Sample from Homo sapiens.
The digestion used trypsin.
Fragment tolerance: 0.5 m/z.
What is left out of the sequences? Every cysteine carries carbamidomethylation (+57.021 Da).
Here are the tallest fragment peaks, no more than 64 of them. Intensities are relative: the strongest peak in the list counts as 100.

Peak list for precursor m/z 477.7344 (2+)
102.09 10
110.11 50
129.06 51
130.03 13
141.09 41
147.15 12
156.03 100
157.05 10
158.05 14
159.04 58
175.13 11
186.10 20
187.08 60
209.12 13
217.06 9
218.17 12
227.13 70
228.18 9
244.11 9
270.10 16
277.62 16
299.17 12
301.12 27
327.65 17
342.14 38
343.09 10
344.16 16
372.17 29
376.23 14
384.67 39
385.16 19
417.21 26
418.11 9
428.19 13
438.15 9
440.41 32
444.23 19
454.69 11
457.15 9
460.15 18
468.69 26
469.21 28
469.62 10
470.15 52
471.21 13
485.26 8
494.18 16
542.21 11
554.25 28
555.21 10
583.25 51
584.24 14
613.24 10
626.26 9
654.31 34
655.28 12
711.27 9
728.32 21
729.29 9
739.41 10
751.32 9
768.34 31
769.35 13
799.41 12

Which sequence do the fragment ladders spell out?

From precursor m/z 477.7344 and charge 2+, the neutral mass comes to 953.454 Da.

y series (read from the C-terminus; start 19.018, water plus a proton):
y1 156.03: +137.01 = H
y2 227.13: +71.10 = A
y3 342.14: +115.01 = D
y4 470.15: +128.01 = K/Q
y5 583.25: +113.10 = L/I
y6 654.31: +71.06 = A
y7 768.34: +114.03 = N
MH+ exceeds the last y ion by 186.12, corresponding to possibly W, or A + D, or E + G, or S + V

b series (read from the N-terminus; start 1.007, a proton):
b? 187.08: +186.07 = possibly W, or A + D, or E + G, or S + V
b? 301.12: +114.04 = N
b? 372.17: +71.05 = A
b? 485.26: +113.09 = L/I
b? 613.24: +127.98 = K/Q
b? 728.32: +115.08 = D
b? 799.41: +71.09 = A
Gap from the last b ion to MH+ - H2O: 137.04 = H

Putting the steps together: [gap 186.07]NAL(K/Q)DAH. This is not a full sequence. Leu and Ile weigh the same, so both are written L.

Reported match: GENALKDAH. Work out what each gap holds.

Gap 186.07 -> GE (186.064)
Total: 953.457 Da calculated, 953.454 Da from the precursor.

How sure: 0.99
Fragment ions:
110.11 → imm. H
156.03 → y1+
159.04 → a2+
187.08 → b2+
227.13 → y2+
301.12 → b3+
327.65 → y6++
342.14 → y3+
372.17 → b4+
384.67 → y7++
468.69 → precursor-H2O++
470.15 → y4+
471.21 → y4+ 13C
485.26 → b5+
583.25 → y5+
584.24 → y5+ 13C
613.24 → b6+
654.31 → y6+
655.28 → y6+ 13C
711.27 → b7-NH3+
728.32 → b7+
729.29 → b7+ 13C
751.32 → y7-NH3+
768.34 → y7+
769.35 → y7+ 13C
799.41 → b8+